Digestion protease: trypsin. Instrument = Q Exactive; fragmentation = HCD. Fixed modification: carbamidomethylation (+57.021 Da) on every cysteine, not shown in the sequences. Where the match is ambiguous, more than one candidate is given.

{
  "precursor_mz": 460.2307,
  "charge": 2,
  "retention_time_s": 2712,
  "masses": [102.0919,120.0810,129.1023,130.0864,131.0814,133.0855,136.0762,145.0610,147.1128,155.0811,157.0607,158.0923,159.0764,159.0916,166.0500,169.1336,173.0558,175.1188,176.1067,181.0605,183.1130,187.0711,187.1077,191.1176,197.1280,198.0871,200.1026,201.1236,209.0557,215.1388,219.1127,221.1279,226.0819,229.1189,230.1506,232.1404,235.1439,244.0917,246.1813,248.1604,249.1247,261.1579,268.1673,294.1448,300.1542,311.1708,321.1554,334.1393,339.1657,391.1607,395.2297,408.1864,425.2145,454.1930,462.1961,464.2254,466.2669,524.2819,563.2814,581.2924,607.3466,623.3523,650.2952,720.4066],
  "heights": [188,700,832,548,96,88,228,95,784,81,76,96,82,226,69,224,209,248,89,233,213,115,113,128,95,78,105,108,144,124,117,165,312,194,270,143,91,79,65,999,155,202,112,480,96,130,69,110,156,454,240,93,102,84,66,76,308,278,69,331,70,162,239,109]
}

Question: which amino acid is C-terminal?
Lysine [K].

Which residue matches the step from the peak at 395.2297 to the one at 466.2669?
The observed gap, 71.0372, agrees with the residue mass of alanine (A), 71.0371.

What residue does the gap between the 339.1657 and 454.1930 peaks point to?
Observed 115.0273, residue mass 115.0269, matched to aspartate (D).

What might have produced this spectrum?
[Gln->pyro-Glu]-QNLDAFTK, probability 99%

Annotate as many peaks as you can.
120.0810 = F immonium | 129.1023 = y1-H2O | 130.0864 = y1-NH3 | 147.1128 = y1 | 159.0764 = internal-DA-CO | 187.0711 = internal-DA | 191.1176 = internal-AF-CO | 198.0871 = a2 | 201.1236 = internal-LD-CO | 209.0557 = b2-NH3 | 219.1127 = internal-AF | 221.1279 = internal-FT-CO | 226.0819 = b2 | 229.1189 = internal-LD | 230.1506 = y2-H2O | 248.1604 = y2 | 249.1247 = internal-FT | 300.1542 = internal-LDA | 311.1708 = a3 | 321.1554 = b3-H2O | 334.1393 = internal-DAF | 339.1657 = b3 | 395.2297 = y3 | 454.1930 = b4 | 466.2669 = y4 | 563.2814 = y5-H2O | 581.2924 = y5

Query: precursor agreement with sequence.
The computed m/z is 460.2296; the error is therefore +2.3 ppm.